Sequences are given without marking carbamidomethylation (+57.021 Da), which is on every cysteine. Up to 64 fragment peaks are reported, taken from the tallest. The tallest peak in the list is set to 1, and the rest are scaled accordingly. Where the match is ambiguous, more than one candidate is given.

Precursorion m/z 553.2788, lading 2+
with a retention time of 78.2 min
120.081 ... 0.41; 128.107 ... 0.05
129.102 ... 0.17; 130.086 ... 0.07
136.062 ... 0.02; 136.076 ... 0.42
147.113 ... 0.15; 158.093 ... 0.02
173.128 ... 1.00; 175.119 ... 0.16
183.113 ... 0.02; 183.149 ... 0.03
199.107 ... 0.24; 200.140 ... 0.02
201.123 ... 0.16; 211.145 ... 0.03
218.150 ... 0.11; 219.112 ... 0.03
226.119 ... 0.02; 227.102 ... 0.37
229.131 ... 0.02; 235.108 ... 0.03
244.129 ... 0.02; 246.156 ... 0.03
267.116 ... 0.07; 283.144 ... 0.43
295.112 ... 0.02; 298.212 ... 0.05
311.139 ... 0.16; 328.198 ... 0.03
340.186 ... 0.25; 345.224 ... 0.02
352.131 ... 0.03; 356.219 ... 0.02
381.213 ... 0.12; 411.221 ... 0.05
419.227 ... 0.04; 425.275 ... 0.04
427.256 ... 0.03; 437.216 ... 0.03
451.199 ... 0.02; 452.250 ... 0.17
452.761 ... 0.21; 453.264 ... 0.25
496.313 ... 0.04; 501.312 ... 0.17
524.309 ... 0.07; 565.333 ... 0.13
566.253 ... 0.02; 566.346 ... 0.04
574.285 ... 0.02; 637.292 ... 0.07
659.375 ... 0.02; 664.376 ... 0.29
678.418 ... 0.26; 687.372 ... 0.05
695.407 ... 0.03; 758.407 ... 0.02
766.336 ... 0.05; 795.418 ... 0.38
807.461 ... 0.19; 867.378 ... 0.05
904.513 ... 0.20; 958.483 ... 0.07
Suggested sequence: FYMYGVVAR
Confidence in the match: 0.99
Close rivals: none
Mods: none | Formula: C53H76N12O12S | Precursor mass error: +0.4 ppm | Intensity explained: 35% | Bond coverage: 7 of 8 | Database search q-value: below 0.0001 | Protein's organism: Cupriavidus metallidurans | Measured neutral mass: 1104.543 Da
Labelled peaks:
- 120.081: Imm-F
- 136.076: Imm-Y
- 158.093: y1-NH3
- 175.119: y1
- 229.131: y2-NH3
- 246.156: y2
- 283.144: a2
- 311.139: b2
- 328.198: y3-NH3
- 345.224: y3
- 352.131: internal-MYG
- 419.227: internal-YGVV
- 451.199: internal-MYGV
- 501.312: y5
- 664.376: y6
- 795.418: y7
- 958.483: y8
Probably co-isolated: TVPELIAYAK, charge 2, m/z 552.82; its peaks: y1 147.113, b2 201.123, y2 218.150, y3 381.213, y4 452.250, y5 565.333, y6 678.418, y7 807.461, y8 904.513

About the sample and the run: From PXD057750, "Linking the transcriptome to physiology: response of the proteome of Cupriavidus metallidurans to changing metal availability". Sample species: Cupriavidus metallidurans CH34. The sample: medium: Tris-buffered mineral salt medium with sodium gluconate. Protease for the digest: trypsin. Data were collected with HCD fragmentation on Orbitrap Exploris 480.